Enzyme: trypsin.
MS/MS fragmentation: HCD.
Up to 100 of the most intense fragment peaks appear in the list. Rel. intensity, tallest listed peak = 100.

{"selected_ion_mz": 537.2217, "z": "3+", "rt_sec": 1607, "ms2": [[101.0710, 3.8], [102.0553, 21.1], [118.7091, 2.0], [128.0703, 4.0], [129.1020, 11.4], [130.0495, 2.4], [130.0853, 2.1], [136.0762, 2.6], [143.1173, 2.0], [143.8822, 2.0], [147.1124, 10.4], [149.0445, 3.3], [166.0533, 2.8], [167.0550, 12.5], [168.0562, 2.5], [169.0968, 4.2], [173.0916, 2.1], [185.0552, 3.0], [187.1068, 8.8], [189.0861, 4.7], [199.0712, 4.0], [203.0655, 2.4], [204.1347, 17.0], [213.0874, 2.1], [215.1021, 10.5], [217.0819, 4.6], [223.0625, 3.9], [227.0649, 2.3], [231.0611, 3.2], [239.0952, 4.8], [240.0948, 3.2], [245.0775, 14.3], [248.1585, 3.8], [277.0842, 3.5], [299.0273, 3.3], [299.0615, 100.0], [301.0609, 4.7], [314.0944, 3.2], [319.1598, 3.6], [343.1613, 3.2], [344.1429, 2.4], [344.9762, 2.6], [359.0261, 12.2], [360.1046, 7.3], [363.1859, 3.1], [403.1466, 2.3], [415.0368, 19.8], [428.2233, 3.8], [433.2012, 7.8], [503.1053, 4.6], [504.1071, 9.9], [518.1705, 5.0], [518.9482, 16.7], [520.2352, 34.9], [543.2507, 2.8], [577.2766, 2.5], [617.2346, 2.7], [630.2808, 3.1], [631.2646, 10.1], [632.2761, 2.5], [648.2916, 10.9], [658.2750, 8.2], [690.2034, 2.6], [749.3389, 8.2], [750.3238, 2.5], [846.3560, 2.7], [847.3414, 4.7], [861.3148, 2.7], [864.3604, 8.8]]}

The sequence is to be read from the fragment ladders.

Precursor (3+) at m/z 537.2217: neutral mass 1608.643 Da.

y ions: C-terminus first, starting mass water plus a proton (19.018):
y1 147.1124: +128.0946 = K
y2 204.1347: +57.0223 = G
y3 319.1598: +115.0251 = D
y4 433.2012: +114.0414 = N
y5 520.2352: +87.0340 = S
y6 648.2916: +128.0564 = Q
y7 749.3389: +101.0473 = T
y8 864.3604: +115.0215 = D
Taking the last y ion from MH+ leaves 745.29 = a gap, not read here

From a start of one proton (1.007), the b ions read from the N-terminal end:
b2 215.1021: +214.0948 = a gap that could be D + V
b3 344.1429: +129.0408 = E
b? 617.2346: +273.0917 = a gap that could be S + W
b? 861.3148: +244.0802 = a gap that could be D + E, or M(+15.99) + P

Given the precursor mass, the b ion at 617.2346 and the y ion at 864.3604 break bonds that are 129.06 apart: E

Result: {214.0948}E{273.0917}EDTQSNDGK, incomplete where a mass is shown.

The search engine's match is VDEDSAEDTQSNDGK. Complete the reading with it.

VD accounts for the 214.0948 gap (calc. 214.095).
DSA accounts for the 273.0917 gap (calc. 273.096).
Total: 1608.639 Da calculated, 1608.643 Da from the precursor.

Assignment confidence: 0.99
Matched peaks:
  101.0710 imm. Q
  102.0553 imm. E
  129.1020 y1-H2O
  130.0853 y1-NH3
  147.1124 y1
  187.1068 a2
  204.1347 y2
  215.1021 b2
  319.1598 y3
  344.1429 b3
  360.1046 internal DED
  403.1466 internal EDSA
  433.2012 y4
  520.2352 y5
  617.2346 b6
  630.2808 y6-H2O
  631.2646 y6-NH3
  648.2916 y6
  749.3389 y7
  846.3560 y8-H2O
  847.3414 y8-NH3
  861.3148 b8
  864.3604 y8